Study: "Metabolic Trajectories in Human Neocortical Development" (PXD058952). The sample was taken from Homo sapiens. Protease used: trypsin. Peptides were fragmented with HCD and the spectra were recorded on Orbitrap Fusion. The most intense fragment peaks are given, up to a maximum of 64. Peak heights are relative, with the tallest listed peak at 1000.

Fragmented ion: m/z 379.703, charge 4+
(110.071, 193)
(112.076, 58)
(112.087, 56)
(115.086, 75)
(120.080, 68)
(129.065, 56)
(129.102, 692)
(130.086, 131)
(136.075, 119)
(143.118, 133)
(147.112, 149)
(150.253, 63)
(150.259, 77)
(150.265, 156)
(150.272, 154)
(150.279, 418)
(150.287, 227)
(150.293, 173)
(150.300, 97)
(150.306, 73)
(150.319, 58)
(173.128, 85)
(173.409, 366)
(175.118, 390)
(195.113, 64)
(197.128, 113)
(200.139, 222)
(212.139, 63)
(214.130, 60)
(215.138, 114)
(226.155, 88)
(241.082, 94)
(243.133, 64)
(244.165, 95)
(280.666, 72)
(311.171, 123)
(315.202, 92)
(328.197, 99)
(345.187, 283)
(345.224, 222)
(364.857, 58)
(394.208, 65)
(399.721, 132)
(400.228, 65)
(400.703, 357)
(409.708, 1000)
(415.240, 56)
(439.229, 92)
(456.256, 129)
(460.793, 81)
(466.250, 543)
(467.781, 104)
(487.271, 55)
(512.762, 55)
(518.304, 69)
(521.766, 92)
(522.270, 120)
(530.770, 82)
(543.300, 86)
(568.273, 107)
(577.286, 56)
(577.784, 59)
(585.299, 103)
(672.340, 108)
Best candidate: KAQQELEEQTRR
Posterior probability: 99%
Modified residues: none | Calculated mass: 1514.7801 Da | Explained intensity: 45% | Bond coverage: 8 of 11 | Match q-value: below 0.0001 | From protein: Moesin (MSN, P26038) | Location: 360-371 | Observed mass: 1514.783 Da
What each peak is:
imm R-NH3	112.09
y1	175.12
b2	200.14
internal EL-CO	215.14
internal EL	243.13
y4^2	280.67
y7^3	311.17
b3	328.20
y5^2	345.19
y6-H2O^2	400.70
y6^2	409.71
y3-NH3	415.24
b4-NH3	439.23
b4	456.26
y7^2	466.25
y8-H2O^2	521.77
y8-H2O^2 M+1	522.27
y8^2	530.77
y4-NH3	543.30
b5-NH3	568.27
b5	585.30
y5-NH3	672.34